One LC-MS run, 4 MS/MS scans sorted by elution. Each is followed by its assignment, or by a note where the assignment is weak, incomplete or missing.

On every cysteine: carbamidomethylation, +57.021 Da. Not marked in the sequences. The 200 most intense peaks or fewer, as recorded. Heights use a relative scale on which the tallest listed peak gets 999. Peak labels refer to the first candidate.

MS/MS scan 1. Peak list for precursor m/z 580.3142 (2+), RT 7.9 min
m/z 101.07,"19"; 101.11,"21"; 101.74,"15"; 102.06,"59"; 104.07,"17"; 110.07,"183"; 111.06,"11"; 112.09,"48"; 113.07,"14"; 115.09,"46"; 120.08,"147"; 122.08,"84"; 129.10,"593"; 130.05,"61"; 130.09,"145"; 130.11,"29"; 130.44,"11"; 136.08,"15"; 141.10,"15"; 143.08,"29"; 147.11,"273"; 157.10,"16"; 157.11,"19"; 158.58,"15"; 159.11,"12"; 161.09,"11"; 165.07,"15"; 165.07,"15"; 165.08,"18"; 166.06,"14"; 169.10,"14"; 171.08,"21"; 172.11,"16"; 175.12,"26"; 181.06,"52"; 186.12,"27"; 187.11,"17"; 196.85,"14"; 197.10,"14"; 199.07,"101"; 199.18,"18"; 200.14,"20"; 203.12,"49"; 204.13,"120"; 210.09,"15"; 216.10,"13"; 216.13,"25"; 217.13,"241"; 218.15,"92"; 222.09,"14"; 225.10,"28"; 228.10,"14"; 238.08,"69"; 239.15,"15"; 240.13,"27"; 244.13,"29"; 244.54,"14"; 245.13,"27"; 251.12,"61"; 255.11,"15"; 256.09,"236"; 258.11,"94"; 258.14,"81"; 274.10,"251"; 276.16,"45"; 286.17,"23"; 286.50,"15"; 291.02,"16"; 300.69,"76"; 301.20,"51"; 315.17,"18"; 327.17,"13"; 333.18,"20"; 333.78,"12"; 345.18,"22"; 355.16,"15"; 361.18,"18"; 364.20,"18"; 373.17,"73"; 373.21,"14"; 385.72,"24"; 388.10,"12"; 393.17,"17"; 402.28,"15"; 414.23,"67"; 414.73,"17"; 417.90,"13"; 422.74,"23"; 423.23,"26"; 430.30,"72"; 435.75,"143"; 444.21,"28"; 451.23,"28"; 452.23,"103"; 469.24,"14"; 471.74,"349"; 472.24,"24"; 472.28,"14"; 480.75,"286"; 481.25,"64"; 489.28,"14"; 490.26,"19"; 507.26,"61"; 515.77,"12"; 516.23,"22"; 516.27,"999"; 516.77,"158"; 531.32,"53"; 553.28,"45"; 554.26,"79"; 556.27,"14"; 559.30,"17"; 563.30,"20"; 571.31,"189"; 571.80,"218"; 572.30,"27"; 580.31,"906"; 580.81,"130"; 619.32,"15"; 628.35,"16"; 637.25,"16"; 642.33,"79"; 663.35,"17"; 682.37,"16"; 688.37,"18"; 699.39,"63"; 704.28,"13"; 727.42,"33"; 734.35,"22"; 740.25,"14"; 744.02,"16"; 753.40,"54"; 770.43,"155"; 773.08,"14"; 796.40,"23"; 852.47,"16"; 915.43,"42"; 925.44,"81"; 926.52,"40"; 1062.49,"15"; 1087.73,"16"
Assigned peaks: precursor 2+ at 580.31 | y1-H2O at 129.10 | b9 2+ at 471.74 | y1 at 147.11 | b3 at 274.10 | b3-H2O at 256.09 | precursor-NH3 2+ at 571.80 | precursor-H2O 2+ at 571.31 | y7-NH3 at 770.43 | y1-NH3 at 130.09 | precursor 2+ iso1 at 580.81 | b2-H2O at 199.07 | y2 at 218.15 | b9-NH3 at 925.44 | b4 at 373.17 | b8 2+ at 414.23 | y6-NH3 at 699.39 | b10 2+ at 507.26 | b1 at 130.05 | a1 at 102.06 | imm R-NH3 at 112.09 | y9-NH3 at 926.52 | internal SGV at 244.13 | y1-H2O iso1 at 130.11 | b5 at 444.21 | precursor-NH3 2+ iso1 at 572.30 | b9 2+ iso1 at 472.24 | y7-NH3 2+ at 385.72 | a4 at 345.18 | imm K at 101.11 | y3 at 333.18 | y2-H2O at 200.14 | y3-H2O at 315.17 | b8 2+ iso1 at 414.73 | y5-NH3 at 628.35 | b4-H2O at 355.16 | y4 at 489.28 | y9 2+ at 472.28
Best hit: (+42.01)-SSGVAARRDAK
Conf.: 95%
Chemical formula: C46H82N18O17
Monoisotopic mass: 1158.6105 Da
Precursor error: +2.9 ppm
Source protein: Zinc finger FYVE domain-containing protein 21 (Zfyve21, Q8VCM3)

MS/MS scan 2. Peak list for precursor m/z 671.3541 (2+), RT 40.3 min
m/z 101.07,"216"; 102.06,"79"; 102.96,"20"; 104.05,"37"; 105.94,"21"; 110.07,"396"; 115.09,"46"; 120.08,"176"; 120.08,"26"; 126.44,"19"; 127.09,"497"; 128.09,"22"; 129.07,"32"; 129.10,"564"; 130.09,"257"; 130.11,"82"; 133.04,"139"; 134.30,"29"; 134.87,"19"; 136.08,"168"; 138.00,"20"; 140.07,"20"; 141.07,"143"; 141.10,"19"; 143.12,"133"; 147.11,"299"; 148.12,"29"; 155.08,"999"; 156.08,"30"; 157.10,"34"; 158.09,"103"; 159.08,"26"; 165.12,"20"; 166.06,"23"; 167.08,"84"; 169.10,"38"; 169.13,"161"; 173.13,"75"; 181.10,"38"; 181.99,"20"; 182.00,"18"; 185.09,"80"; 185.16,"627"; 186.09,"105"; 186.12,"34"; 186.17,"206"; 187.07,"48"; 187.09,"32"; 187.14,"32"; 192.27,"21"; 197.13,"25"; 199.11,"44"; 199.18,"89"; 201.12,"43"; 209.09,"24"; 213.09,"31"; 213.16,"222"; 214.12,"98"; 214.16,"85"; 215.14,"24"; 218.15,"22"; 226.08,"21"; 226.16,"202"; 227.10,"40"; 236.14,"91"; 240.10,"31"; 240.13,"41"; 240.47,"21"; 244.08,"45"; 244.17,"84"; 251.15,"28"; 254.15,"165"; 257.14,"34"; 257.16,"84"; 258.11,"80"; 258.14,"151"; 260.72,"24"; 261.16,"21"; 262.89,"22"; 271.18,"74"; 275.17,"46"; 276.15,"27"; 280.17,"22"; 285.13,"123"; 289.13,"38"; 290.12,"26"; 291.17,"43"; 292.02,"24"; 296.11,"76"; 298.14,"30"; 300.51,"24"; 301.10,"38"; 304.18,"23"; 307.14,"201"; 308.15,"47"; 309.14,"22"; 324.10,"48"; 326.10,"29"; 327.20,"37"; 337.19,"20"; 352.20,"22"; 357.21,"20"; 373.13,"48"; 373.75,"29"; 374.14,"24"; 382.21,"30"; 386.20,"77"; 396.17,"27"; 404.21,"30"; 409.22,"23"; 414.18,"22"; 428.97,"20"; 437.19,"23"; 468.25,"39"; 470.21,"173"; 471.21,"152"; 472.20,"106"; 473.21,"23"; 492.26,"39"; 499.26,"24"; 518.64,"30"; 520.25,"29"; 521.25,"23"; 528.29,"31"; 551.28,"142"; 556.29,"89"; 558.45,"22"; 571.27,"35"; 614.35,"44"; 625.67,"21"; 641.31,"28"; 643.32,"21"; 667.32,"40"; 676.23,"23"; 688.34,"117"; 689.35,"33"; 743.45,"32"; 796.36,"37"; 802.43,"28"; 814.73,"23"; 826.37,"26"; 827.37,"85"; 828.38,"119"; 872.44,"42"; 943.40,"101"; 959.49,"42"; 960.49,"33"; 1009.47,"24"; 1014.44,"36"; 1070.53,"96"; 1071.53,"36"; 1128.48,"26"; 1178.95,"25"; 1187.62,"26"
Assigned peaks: none made
Best hit: no peptide assigned

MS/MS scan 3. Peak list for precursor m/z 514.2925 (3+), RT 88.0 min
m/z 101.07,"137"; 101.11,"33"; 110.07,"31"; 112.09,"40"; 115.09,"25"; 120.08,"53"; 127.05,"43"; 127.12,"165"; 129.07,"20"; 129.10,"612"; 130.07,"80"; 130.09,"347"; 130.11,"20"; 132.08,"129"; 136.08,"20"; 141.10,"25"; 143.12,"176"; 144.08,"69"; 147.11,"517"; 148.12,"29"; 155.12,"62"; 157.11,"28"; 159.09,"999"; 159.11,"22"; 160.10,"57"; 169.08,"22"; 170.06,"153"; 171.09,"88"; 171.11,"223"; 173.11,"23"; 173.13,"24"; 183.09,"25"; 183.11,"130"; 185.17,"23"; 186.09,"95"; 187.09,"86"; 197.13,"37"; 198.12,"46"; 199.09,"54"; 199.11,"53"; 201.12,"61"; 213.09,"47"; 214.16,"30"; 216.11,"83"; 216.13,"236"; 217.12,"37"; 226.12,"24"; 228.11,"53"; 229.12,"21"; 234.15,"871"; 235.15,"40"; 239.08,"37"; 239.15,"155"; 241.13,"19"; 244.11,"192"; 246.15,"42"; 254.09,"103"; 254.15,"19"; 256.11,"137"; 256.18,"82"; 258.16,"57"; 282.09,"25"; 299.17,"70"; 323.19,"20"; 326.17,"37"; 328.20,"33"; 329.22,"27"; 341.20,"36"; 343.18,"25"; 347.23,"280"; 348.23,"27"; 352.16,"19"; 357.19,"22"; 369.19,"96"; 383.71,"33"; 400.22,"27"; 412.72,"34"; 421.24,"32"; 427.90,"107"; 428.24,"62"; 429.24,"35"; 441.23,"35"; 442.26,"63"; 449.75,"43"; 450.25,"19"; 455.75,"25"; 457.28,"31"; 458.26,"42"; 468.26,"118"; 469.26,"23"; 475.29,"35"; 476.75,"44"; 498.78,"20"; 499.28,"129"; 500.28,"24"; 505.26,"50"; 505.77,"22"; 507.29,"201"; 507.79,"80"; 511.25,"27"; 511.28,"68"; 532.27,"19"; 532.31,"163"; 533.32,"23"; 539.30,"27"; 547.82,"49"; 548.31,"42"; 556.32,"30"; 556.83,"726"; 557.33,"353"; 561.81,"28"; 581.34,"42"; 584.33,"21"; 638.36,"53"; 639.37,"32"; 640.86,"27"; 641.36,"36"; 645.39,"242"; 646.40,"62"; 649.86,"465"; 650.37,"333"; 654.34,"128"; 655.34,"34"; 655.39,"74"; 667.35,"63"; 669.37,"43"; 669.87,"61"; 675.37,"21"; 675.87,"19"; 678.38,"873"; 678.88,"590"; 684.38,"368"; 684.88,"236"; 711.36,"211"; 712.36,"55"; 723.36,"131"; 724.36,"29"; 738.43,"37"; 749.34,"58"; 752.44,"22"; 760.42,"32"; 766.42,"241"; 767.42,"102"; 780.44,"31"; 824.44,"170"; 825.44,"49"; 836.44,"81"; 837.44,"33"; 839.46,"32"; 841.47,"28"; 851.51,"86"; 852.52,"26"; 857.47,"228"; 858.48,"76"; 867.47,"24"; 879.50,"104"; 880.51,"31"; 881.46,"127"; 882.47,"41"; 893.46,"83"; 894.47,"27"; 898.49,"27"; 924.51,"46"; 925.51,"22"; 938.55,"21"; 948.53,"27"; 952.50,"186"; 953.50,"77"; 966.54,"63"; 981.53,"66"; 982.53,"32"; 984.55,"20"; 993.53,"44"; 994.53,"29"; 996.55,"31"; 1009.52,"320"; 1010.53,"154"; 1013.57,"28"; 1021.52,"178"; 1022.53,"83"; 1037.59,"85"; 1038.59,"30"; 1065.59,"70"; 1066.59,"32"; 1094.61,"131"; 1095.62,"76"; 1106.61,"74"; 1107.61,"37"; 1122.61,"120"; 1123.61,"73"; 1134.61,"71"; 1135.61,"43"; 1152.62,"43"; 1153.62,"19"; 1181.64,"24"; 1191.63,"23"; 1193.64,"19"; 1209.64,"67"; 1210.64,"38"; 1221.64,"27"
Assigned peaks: none made
Best hit: not identified

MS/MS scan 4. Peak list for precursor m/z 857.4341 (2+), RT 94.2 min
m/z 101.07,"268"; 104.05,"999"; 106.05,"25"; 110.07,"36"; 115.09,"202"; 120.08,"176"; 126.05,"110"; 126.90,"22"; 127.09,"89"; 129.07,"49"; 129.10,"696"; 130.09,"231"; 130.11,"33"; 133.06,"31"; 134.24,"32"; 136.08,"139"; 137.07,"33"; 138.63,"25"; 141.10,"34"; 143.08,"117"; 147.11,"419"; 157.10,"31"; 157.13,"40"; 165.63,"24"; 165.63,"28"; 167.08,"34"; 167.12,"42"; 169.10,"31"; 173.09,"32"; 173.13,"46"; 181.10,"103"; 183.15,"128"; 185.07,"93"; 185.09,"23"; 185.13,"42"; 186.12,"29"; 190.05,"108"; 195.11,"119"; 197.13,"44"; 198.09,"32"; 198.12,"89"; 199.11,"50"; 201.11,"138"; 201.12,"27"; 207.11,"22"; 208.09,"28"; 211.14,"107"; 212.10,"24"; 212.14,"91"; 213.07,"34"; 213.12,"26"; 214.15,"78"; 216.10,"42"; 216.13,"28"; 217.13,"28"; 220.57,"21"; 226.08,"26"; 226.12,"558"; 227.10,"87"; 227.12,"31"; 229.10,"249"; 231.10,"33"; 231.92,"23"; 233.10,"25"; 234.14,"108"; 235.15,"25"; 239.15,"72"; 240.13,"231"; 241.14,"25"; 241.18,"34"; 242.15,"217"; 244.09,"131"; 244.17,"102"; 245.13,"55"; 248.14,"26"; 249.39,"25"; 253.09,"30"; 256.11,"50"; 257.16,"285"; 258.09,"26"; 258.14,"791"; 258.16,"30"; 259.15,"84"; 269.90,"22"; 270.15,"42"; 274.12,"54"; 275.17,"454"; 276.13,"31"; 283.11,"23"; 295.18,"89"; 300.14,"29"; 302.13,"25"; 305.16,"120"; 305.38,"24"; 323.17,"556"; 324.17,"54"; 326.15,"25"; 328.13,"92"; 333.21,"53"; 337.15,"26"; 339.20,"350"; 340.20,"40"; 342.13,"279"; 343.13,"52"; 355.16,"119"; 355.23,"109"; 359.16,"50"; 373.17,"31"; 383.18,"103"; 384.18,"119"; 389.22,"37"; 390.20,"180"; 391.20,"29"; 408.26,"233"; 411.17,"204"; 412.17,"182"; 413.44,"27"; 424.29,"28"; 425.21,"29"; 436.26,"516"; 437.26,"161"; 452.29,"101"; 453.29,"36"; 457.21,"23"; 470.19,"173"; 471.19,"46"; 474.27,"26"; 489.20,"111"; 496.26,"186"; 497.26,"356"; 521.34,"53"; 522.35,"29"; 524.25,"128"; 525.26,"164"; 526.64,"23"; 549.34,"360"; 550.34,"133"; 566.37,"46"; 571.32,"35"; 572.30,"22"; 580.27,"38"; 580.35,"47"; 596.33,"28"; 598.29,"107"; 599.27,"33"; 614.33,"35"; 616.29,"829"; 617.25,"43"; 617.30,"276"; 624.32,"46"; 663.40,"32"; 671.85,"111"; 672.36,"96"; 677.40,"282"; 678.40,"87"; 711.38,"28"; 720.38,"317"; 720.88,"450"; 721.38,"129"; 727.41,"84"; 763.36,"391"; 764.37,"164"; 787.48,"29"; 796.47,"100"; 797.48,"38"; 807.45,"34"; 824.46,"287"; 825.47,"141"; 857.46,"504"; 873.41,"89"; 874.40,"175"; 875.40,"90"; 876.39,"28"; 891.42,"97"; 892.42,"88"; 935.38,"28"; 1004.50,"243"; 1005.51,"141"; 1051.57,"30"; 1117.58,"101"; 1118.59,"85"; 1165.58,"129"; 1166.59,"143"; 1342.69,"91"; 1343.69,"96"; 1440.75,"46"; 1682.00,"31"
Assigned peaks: none made
Best hit: unassigned

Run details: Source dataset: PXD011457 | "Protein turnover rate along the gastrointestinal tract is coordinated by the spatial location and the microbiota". The sample was sourced from Mus musculus. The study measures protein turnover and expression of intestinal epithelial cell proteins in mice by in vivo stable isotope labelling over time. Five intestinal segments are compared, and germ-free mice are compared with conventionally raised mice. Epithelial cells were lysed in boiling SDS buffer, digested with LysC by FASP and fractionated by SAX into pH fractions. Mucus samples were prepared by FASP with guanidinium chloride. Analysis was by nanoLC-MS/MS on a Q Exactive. Recorded for this sample: fraction: SAX fraction pH 11. Fragmentation method: HCD.